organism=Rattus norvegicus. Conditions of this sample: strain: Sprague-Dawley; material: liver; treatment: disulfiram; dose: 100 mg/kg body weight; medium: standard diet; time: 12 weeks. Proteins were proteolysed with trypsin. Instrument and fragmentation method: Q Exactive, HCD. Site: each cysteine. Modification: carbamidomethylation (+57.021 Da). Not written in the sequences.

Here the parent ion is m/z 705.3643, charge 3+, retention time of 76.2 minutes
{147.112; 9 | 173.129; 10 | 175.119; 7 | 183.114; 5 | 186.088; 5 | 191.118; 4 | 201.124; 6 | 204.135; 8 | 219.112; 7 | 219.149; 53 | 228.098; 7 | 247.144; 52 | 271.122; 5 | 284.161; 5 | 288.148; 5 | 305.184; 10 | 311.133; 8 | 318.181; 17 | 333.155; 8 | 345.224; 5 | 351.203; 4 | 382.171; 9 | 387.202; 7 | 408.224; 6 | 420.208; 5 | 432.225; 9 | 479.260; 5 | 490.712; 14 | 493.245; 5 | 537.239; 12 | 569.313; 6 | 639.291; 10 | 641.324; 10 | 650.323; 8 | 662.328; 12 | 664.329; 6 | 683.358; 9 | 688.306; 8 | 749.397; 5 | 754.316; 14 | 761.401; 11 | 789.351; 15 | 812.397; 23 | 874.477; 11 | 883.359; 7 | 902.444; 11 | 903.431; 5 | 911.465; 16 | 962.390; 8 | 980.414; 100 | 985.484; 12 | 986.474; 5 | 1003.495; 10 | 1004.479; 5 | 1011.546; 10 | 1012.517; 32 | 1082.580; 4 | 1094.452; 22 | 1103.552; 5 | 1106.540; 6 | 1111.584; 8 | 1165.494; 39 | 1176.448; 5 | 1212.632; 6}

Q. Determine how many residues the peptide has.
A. 19 residues.

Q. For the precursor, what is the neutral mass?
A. Subtract 1.00728 from the m/z and multiply the result by 3: 2113.071 Da.

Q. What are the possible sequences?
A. MRPSTDTLTVTVENSHGLR [90%]

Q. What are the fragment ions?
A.
| m/z | ion |
|---|---|
| 1012.52 | y9 |
| 812.40 | y7 |
| 911.47 | y8 |
| 789.35 | b7 |
| 985.48 | b9-H2O |
| 902.44 | b8 |
| 1003.50 | b9 |
| 683.36 | y6 |
| 1111.58 | y10 |
| 688.31 | b6 |
| 175.12 | y1 |
| 1212.63 | y11 |
| 569.31 | y5 |
| 271.12 | b2-NH3 |
| 345.22 | y3 |
| 288.15 | b2 |
| 493.25 | b9-H2O++ |
Likely interfering peptide: VFANPEDCAGFGK (2+), giving y1 147.11, y2 204.14, b2 247.14, b3 318.18, y3 351.20, y4 408.22, b4 432.23, y5 479.26, y6 639.29, y7 754.32, y8 883.36, y9 980.41, y10 1094.45, y11 1165.49